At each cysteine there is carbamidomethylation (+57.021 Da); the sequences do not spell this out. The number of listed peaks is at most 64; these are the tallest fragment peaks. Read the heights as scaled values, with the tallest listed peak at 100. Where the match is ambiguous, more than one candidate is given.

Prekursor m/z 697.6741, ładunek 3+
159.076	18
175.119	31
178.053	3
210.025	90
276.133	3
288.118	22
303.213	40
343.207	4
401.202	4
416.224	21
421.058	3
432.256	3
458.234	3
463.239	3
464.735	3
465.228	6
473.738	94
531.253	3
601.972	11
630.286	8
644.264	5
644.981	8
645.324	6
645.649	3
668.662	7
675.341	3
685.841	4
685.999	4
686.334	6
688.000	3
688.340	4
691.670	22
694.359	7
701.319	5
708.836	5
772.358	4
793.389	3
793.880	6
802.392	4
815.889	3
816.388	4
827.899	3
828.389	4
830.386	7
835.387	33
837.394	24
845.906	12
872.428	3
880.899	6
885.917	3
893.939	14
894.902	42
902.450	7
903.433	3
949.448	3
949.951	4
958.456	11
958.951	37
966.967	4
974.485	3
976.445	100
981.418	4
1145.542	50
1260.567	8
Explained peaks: 175.119 = y1; 303.213 = y2; 432.256 = y3; 675.341 = y5; 416.224 = y6^2+; 473.738 = y7^2+; 531.253 = y8^2+; 694.359 = y11^2+; 802.392 = y13^2+; 845.906 = y14^2+; 902.450 = y15^2+; 601.972 = y15^3+; 966.967 = y16^2+; 644.981 = y16^3+; 668.662 = y17^3+; 159.076 = b2; 288.118 = b3; 401.202 = b4; 1145.542 = b11; 1260.567 = b12; 708.836 = b13^2+; 830.386 = b15^2+; 894.902 = b16^2+; 958.951 = b17^2+; 464.735 = y7-18^2+; 465.228 = y7-17^2+; 685.841 = y11-17^2+; 793.389 = y13-18^2+; 793.880 = y13-17^2+; 837.394 = y14-17^2+; 893.939 = y15-17^2+; 958.456 = y16-17^2+; 949.951 = b17-18^2+; 691.670 = precursor-18^3+
Proposed peptide: SAELSSEGIRDDRNEEKR, confident, 99%
Formula: C82H139N29O35; Theoretical neutral mass: 2089.9988 Da; Mass error: +0.8 ppm; Intensity explained: 62%; Protein's organism: Homo sapiens; Stretches of unproven order: S6-E7, G8-R10, N14-E15

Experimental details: Taxonomy: Homo sapiens. Experimental condition: material: lung tissue; clinical group: adjacent non-malignant lung tissue; method: nanoLC-MS/MS, Q Exactive Plus, data-dependent, label-free. Precursor fragmentation: HCD.